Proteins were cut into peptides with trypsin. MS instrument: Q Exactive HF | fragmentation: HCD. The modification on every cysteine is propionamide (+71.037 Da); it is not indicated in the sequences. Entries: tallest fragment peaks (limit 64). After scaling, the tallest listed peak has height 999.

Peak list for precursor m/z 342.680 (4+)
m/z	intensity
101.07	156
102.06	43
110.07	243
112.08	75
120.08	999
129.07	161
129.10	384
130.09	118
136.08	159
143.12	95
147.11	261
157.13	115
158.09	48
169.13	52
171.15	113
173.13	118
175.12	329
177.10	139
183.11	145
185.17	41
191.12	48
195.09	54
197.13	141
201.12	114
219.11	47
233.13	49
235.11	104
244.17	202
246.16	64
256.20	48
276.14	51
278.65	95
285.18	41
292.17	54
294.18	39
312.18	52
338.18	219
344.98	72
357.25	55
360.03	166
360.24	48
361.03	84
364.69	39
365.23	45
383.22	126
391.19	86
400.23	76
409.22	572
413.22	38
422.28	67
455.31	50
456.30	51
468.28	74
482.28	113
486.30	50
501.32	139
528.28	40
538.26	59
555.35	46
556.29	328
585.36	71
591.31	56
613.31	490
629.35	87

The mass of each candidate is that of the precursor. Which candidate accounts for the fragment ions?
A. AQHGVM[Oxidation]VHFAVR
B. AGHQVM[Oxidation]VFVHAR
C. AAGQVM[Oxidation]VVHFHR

B, sequence AGHQVM[Oxidation]VFVHAR.

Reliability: 0.99
Ion assignments:
mz,ion
175.12,y1+ +R
246.16,y2+ +A
383.22,y3+ +H
482.28,y4+ +V
629.35,y5+ +F
129.07,b2+ +AG
158.09,y1-NH3+
233.13,y4-NH3++
101.07,a2+
338.18,precursor-H2O++++
110.07,H immonium
120.08,F immonium